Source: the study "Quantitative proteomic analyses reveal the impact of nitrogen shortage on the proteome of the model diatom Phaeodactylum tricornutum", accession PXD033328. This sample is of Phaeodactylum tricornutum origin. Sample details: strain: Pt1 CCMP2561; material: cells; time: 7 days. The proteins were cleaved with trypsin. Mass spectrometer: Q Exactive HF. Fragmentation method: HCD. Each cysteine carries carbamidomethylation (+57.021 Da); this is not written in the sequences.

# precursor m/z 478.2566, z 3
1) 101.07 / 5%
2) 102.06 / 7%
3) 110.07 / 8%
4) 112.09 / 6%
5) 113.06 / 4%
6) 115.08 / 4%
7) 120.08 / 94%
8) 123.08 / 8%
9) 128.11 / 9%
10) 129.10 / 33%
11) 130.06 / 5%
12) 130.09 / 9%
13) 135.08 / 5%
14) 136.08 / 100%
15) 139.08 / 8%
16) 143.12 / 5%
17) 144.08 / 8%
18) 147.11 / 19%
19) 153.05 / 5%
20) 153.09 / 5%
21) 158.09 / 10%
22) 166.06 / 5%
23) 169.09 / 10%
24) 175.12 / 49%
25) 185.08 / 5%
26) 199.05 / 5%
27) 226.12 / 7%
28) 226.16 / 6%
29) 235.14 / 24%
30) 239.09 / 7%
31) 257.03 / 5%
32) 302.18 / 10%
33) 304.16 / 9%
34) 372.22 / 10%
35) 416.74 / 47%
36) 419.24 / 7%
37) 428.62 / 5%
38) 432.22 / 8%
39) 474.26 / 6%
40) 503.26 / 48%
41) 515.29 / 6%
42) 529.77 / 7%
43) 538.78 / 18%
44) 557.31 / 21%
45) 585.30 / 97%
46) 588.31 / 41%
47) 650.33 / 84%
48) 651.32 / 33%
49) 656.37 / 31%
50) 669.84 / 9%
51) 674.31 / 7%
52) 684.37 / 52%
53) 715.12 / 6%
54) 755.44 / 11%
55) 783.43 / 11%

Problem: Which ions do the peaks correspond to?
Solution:
175.12  y1+ +R
304.16  y2+ +E
432.22  y3+ +Q
503.26  y4+ +A
650.33  y5+ +F
585.30  b5+
684.37  b6+ +V
783.43  b7+ +V
158.09  y1-NH3+
557.31  a5+
656.37  a6+
755.44  a7+
101.07  imm. Q
102.06  imm. E
112.09  imm. R-NH3
120.08  imm. F

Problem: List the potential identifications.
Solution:
1. GRELEVVFAQER	99%